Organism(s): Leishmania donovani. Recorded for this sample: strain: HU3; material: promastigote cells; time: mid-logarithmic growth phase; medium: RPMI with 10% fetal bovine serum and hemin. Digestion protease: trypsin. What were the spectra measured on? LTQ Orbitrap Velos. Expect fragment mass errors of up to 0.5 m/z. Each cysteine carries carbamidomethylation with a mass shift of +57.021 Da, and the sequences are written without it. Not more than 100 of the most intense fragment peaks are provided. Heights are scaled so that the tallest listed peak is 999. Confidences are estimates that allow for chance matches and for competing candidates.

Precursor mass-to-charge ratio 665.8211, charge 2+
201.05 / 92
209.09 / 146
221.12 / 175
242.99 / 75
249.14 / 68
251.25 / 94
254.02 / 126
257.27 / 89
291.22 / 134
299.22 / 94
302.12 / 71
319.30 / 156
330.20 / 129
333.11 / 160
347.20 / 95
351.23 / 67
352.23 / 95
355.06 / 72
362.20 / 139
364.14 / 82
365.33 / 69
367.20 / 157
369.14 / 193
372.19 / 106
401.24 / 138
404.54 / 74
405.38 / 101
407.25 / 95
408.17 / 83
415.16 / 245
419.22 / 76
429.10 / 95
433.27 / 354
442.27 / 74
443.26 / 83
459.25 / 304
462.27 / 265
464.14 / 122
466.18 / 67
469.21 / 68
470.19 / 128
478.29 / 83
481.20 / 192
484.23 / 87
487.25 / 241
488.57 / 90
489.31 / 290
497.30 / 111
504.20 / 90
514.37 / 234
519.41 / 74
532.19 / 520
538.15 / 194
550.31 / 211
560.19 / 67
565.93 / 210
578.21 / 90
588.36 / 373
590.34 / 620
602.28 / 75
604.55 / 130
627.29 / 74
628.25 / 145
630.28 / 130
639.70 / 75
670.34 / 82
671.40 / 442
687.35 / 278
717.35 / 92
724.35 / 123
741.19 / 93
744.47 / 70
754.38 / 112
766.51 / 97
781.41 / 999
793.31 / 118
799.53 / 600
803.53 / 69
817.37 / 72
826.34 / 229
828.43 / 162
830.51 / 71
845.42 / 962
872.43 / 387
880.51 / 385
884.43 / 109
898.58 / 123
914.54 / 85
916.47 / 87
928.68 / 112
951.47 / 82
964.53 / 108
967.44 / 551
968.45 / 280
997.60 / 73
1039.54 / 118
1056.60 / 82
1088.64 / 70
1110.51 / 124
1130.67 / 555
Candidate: SIYSVNEGNYGK - almost certain
Modifications: none
Elemental formula: C58H87N15O21
Precursor mass error: +5.7 ppm
Matched intensity: 27%
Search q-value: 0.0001
Order not fixed by the main ion series: S1-I2, N6-E7, Y10-K12
Matched peaks:
367.20 y3
481.20 y4
538.15 y5
781.41 y7
880.51 y8
967.44 y9
484.23 y9(2+)
1130.67 y10
565.93 y10(2+)
201.05 b2
364.14 b3
550.31 b5
793.31 b7
964.53 b9
433.27 b4-H2O
1110.51 b10-NH3
968.45 y9 iso1